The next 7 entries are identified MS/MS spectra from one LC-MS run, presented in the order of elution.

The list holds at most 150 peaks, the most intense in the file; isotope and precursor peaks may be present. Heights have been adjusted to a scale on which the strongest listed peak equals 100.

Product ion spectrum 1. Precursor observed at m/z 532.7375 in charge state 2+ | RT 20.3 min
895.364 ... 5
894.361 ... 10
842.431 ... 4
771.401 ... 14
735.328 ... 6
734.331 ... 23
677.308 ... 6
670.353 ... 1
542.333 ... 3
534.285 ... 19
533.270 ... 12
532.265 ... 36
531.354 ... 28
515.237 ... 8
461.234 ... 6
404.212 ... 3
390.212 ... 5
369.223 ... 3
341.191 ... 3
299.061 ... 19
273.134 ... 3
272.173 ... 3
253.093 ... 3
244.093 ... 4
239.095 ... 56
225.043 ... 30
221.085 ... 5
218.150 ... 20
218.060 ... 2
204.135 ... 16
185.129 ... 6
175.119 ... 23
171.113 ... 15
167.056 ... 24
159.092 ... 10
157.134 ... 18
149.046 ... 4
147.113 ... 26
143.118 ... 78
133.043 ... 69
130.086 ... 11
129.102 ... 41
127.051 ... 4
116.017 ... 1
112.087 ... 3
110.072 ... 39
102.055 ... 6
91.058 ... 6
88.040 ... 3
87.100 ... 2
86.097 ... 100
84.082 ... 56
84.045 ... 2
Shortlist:
* GLC(+57.02)GSENEAK	99%
Modified residues: carbamidomethylation on C3
Cleavages seen: 6 of 9
Observed mass: 1063.460 Da
Interpreted peaks: 147.113 [y1], 218.150 [y2], 461.234 [y4], 677.308 [y6], 734.331 [y7], 894.361 [y8], 171.113 [b2], 129.102 [y1-H2O], 130.086 [y1-NH3], 143.118 [a2], 84.045 [Imm-E-H2O], 84.082 [Imm-K-NH3], 86.097 [Imm-L/I], 102.055 [Imm-E], 133.043 [Imm-C(cam)], 87.100 [Imm-L/I M+1], 895.364 [y8 M+1]

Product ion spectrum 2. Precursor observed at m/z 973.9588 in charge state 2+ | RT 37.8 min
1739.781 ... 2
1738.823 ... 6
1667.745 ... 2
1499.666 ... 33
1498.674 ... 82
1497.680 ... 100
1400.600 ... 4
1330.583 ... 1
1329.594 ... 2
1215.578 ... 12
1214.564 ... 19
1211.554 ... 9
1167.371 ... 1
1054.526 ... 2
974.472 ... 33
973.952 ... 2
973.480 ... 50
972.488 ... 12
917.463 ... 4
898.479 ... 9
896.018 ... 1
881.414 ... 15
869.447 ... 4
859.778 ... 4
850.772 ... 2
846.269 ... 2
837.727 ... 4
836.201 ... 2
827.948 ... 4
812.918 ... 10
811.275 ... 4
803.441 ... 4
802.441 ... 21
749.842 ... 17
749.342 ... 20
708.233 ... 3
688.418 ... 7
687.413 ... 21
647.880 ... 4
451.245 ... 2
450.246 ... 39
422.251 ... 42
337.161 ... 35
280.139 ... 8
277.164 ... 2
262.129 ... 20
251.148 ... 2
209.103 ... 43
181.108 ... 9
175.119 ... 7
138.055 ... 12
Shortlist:
* HAAGIPADC(+57.02)HDDVVQVSR	99%
Modified residues: carbamidomethylation on C9
Cleavages seen: 12 of 17
Observed mass: 1945.903 Da
Interpreted peaks: 175.119 [y1], 687.413 [y6], 802.441 [y7], 917.463 [y8], 1054.526 [y9], 1214.564 [y10], 1329.594 [y11], 1400.600 [y12], 1497.680 [y13], 749.342 [y13++], 1738.823 [y16], 209.103 [b2], 280.139 [b3], 337.161 [b4], 450.246 [b5], 262.129 [b3-H2O], 1667.745 [b16-H2O], 181.108 [a2], 422.251 [a5], 451.245 [b5 M+1], 688.418 [y6 M+1], 749.842 [y13++ M+1], 803.441 [y7 M+1], 1215.578 [y10 M+1], 1498.674 [y13 M+1], 1499.666 [y13 M+2]

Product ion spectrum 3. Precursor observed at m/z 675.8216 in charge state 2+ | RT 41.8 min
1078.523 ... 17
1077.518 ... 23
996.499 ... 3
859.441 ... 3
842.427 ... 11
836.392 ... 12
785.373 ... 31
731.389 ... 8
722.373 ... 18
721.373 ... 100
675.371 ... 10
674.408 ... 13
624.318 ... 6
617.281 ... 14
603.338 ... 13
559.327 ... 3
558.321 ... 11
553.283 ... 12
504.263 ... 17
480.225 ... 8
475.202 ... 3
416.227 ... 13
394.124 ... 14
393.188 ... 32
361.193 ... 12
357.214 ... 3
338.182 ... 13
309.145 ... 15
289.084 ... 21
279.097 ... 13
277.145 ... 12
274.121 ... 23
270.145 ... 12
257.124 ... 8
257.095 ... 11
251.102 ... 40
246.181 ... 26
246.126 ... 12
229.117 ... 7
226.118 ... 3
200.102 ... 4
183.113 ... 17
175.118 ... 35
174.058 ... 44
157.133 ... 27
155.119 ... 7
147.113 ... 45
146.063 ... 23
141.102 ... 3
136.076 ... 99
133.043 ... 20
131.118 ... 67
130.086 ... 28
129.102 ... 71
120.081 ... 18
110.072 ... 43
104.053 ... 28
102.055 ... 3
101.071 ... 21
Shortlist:
* LC(+57.02)SMQQVEEVK	99%
Modified residues: carbamidomethylation on C2
Cleavages seen: 7 of 10
Observed mass: 1349.629 Da
Interpreted peaks: 147.113 [y1], 246.181 [y2], 504.263 [y4], 603.338 [y5], 731.389 [y6], 859.441 [y7], 1077.518 [y9], 274.121 [b2], 129.102 [y1-H2O], 130.086 [y1-NH3], 357.214 [y3-H2O], 842.427 [y7-NH3], 246.126 [a2], 101.071 [Imm-Q], 102.055 [Imm-E], 104.053 [Imm-M], 133.043 [Imm-C(cam)], 1078.523 [y9 M+1]

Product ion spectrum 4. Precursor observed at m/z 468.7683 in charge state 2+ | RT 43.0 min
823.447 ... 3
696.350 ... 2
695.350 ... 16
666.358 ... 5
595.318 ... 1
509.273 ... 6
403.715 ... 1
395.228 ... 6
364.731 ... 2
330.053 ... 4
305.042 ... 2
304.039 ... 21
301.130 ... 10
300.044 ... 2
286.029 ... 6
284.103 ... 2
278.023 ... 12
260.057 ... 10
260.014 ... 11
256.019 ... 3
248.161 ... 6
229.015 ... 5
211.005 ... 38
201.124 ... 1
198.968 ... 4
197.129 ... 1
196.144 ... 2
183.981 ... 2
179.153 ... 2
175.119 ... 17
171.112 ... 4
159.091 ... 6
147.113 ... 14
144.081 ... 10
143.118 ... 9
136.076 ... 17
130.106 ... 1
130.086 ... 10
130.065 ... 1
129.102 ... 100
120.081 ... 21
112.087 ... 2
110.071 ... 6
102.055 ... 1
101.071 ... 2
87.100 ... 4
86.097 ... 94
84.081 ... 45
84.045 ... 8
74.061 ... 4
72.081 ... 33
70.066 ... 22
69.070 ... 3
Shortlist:
* IKWNFTK	99%
Modified residues: none
Cleavages seen: 6 of 6
Observed mass: 935.522 Da
Interpreted peaks: 147.113 [y1], 248.161 [y2], 395.228 [y3], 509.273 [y4], 695.350 [y5], 823.447 [y6], 129.102 [y1-H2O], 130.086 [y1-NH3], 403.715 [y6-NH3++], 74.061 [Imm-T], 84.081 [Imm-K-NH3], 86.097 [Imm-L/I], 120.081 [Imm-F], 159.091 [Imm-W], 87.100 [Imm-L/I M+1], 130.106 [y1-H2O M+1], 696.350 [y5 M+1]

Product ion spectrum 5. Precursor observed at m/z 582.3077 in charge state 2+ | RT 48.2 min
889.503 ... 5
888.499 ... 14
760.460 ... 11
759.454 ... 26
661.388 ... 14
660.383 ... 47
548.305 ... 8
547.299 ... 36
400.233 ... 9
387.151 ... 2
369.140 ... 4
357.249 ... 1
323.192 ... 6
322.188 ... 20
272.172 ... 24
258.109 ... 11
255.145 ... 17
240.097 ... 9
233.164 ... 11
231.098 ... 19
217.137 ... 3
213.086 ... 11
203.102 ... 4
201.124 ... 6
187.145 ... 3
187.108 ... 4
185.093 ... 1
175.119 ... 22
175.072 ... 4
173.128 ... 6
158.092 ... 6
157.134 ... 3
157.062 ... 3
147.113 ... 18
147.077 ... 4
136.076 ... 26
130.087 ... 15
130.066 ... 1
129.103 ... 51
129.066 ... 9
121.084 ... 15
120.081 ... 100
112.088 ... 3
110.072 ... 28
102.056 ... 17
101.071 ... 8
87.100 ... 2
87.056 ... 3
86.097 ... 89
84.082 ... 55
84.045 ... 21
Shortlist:
* SSTEVLFQPR	99%
Modified residues: none
Cleavages seen: 8 of 9
Observed mass: 1162.601 Da
Interpreted peaks: 175.119 [y1], 272.172 [y2], 400.233 [y3], 547.299 [y4], 660.383 [y5], 759.454 [y6], 888.499 [y7], 175.072 [b2], 158.092 [y1-NH3], 255.145 [y2-NH3], 157.062 [b2-H2O], 258.109 [b3-H2O], 387.151 [b4-H2O], 147.077 [a2], 203.102 [int(TE-CO)], 213.086 [int(TE-H2O)], 231.098 [int(TE)], 84.045 [Imm-E-H2O], 86.097 [Imm-L/I], 101.071 [Imm-Q], 102.056 [Imm-E], 112.088 [Imm-R-NH3], 120.081 [Imm-F], 87.100 [Imm-L/I M+1], 121.084 [Imm-F M+1], 548.305 [y4 M+1], 661.388 [y5 M+1], 760.460 [y6 M+1], 889.503 [y7 M+1]

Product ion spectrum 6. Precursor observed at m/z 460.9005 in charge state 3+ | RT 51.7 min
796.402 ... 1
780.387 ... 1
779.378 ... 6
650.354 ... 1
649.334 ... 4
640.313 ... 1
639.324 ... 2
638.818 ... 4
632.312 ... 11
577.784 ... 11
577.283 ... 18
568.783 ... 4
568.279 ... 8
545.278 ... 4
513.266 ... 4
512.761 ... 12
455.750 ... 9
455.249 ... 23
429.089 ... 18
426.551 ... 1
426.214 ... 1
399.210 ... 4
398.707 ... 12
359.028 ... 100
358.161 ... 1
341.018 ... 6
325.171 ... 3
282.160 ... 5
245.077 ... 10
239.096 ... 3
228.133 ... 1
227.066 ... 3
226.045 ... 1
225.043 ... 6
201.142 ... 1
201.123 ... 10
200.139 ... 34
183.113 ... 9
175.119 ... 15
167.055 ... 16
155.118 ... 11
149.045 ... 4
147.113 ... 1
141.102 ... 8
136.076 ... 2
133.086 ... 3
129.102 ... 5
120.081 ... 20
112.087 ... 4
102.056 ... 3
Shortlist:
* NIEDIFSSGSRR	99%
Modified residues: none
Cleavages seen: 6 of 11
Observed mass: 1379.680 Da
Interpreted peaks: 175.119 [y1], 649.334 [y6], 325.171 [y6++], 796.402 [y7], 398.707 [y7++], 455.249 [y8++], 512.761 [y9++], 577.283 [y10++], 228.133 [b2], 545.278 [y5-NH3], 632.312 [y6-NH3], 779.378 [y7-NH3], 568.279 [y10-H2O++], 200.139 [a2], 227.066 [int(ED-H2O)], 245.077 [int(ED)], 358.161 [int(IED)], 102.056 [Imm-E], 112.087 [Imm-R-NH3], 120.081 [Imm-F], 201.142 [a2 M+1], 399.210 [y7++ M+1], 455.750 [y8++ M+1], 513.266 [y9++ M+1], 568.783 [y10-H2O++ M+1], 577.784 [y10++ M+1], 780.387 [y7-NH3 M+1]

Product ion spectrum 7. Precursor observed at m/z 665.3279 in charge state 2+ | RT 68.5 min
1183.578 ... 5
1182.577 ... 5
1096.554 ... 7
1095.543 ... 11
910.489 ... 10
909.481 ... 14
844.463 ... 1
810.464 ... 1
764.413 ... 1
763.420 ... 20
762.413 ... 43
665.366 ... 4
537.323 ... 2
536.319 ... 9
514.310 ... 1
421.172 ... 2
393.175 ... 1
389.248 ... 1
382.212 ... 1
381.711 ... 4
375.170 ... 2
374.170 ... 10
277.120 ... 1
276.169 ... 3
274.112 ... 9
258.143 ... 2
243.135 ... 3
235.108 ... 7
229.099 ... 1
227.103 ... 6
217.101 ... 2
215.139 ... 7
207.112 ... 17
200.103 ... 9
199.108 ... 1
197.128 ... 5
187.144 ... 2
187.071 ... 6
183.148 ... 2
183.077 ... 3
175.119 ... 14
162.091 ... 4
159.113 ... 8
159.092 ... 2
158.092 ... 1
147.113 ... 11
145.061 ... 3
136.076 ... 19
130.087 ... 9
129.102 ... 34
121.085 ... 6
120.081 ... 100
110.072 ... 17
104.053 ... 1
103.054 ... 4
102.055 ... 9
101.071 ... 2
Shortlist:
* FSGEFPEFITR	99%
Modified residues: none
Cleavages seen: 8 of 10
Observed mass: 1328.641 Da
Interpreted peaks: 175.119 [y1], 276.169 [y2], 389.248 [y3], 536.319 [y4], 762.413 [y6], 381.711 [y6++], 909.481 [y7], 1095.543 [y9], 1182.577 [y10], 235.108 [b2], 421.172 [b4], 158.092 [y1-NH3], 207.112 [a2], 393.175 [a4], 145.061 [int(SG)], 187.071 [int(GE)], 187.144 [int(IT-CO)], 197.128 [int(IT-H2O)], 199.108 [int(PE-CO)], 215.139 [int(IT)], 227.103 [int(PE)], 277.120 [int(EF)], 374.170 [int(EFP)], 102.055 [Imm-E], 120.081 [Imm-F], 121.085 [Imm-F M+1], 382.212 [y6++ M+1], 537.323 [y4 M+1], 763.420 [y6 M+1], 910.489 [y7 M+1], 1096.554 [y9 M+1], 1183.578 [y10 M+1]

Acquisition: Organism of origin: Arabidopsis thaliana. Sample details: strain: Col-0; material: roots; treatment: naphthyl acetic acid; dose: 5 µM; time: 3 days after treatment (17 days growth); medium: 0.3x Murashige and Skoog, 1% sucrose, liquid; extract: anti-GFP co-immunoprecipitation of crosslinked microsomes. Proteins were cut into peptides with trypsin. For these measurements the instrument was Q Exactive.